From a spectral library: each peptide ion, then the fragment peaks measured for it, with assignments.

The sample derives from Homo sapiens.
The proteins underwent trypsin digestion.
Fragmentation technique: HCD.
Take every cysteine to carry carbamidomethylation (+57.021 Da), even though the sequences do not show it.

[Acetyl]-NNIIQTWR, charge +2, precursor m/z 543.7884
703.389|1.00 (y5)
590.306|0.55 (y4)
816.473|0.46 (y6)
271.104|0.29 (b2)
254.077|0.19 (b2-NH3)
745.400|0.19
253.093|0.19 (b2-H2O)
175.119|0.16 (y1)
462.246|0.15 (y3)
129.102|0.15
110.071|0.15
120.081|0.13
136.076|0.12
229.094|0.11
632.318|0.09
184.072|0.09
858.494|0.09
129.066|0.09 (a1)
855.426|0.09
147.113|0.08
573.279|0.07 (y4-NH3)
228.134|0.07 (internal NI)
854.925|0.07
339.167|0.07
185.166|0.06
798.379|0.06
251.150|0.06
212.066|0.06
572.294|0.05 (y4-H2O)
857.507|0.05
686.370|0.05
361.198|0.05 (y2)
615.973|0.05
384.187|0.05 (b3)
200.140|0.04 (internal NI-CO)
215.138|0.04
199.181|0.04
201.124|0.04
483.836|0.04
321.154|0.04
243.109|0.04 (a2)
367.164|0.04 (b3-NH3)
226.083|0.04
798.902|0.04
208.072|0.04
342.181|0.04
356.192|0.04 (a3)
297.156|0.04
445.218|0.04 (y3-NH3)
225.098|0.04
826.452|0.03
223.156|0.03
325.153|0.03
504.264|0.03
685.370|0.03
213.160|0.03
243.133|0.03
709.353|0.03 (b6-NH3)
713.382|0.03
117.102|0.03
194.056|0.03
156.076|0.03
158.093|0.03 (y1-NH3)
130.086|0.03
Probability correct: 99%

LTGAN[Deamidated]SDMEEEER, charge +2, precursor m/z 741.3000
137.117|1.00
102.055|0.88 (immonium E)
1139.416|0.87 (y9)
201.123|0.81
136.076|0.80
1267.471|0.78 (y11)
129.102|0.68
264.144|0.68
937.351|0.62 (y7)
299.062|0.55
1024.389|0.48 (y8)
254.150|0.48 (b3-H2O)
187.144|0.46 (a2)
120.081|0.44
215.139|0.43 (b2)
129.066|0.40
241.082|0.40
822.332|0.39 (y6)
155.127|0.39
307.107|0.37
304.161|0.36 (y2)
691.281|0.36 (y5)
200.139|0.35
175.119|0.34 (y1)
101.071|0.34
245.077|0.34
229.119|0.32
142.123|0.30
159.076|0.29
147.113|0.29
315.202|0.28
854.363|0.23
227.103|0.18
213.086|0.17
233.132|0.17
217.082|0.16
175.071|0.16
1210.454|0.16 (y10)
187.072|0.15
359.029|0.15
130.050|0.15
230.114|0.15 (internal TGA)
282.155|0.14
197.128|0.14 (b2-H2O)
231.098|0.13
562.246|0.13 (y4)
272.161|0.13 (b3)
732.814|0.13
661.968|0.13
238.165|0.12
737.381|0.12
258.145|0.12
567.253|0.12
110.072|0.11
203.066|0.11
199.072|0.11
130.086|0.11
370.125|0.11
185.128|0.11
227.066|0.11
1026.368|0.11
169.134|0.11
137.105|0.11
872.380|0.11
Probability correct: 90%

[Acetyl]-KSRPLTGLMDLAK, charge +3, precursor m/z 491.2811
577.303|1.00 (y5)
747.410|0.71 (y7)
624.385|0.66 (b5)
782.454|0.57 (b7)
126.092|0.48
331.235|0.45 (y3)
474.075|0.40
446.264|0.35 (y4)
414.246|0.35 (b3)
147.113|0.34 (y1)
314.073|0.31
129.103|0.28 (y1-H2O)
848.458|0.27 (y8)
690.384|0.26 (y6)
143.118|0.25 (a1)
130.087|0.22 (y1-NH3)
218.150|0.22 (y2)
596.391|0.20 (a5)
120.081|0.19
298.697|0.19
360.161|0.18 (internal LMD)
725.435|0.15 (b6)
895.542|0.14 (b8)
583.398|0.12
200.140|0.10 (y2-H2O)
136.076|0.09
183.150|0.06 (internal PL-CO)
171.113|0.06 (b1)
187.108|0.06
159.077|0.06 (internal TG)
696.480|0.06
159.113|0.05
173.129|0.05
470.311|0.05
354.213|0.05 (b6-H2O(2+))
247.075|0.04 (internal MD)
175.119|0.04
707.427|0.04 (b6-H2O)
369.189|0.04
211.145|0.04 (internal PL)
795.553|0.04
524.254|0.04
215.140|0.04 (internal LT)
229.118|0.04 (internal DL)
651.360|0.04 (y12(2+))
349.224|0.04
363.220|0.04 (b6(2+))
199.181|0.03
286.179|0.03
232.140|0.03
246.182|0.03
207.112|0.03
201.124|0.03 (y2-NH3)
312.694|0.03 (b5(2+))
572.312|0.03
442.281|0.03
134.993|0.03
233.167|0.03
212.141|0.03
110.072|0.03
391.728|0.03 (b7(2+))
400.874|0.02
414.290|0.02
256.152|0.02 (b4(2+))
Probability correct: 99%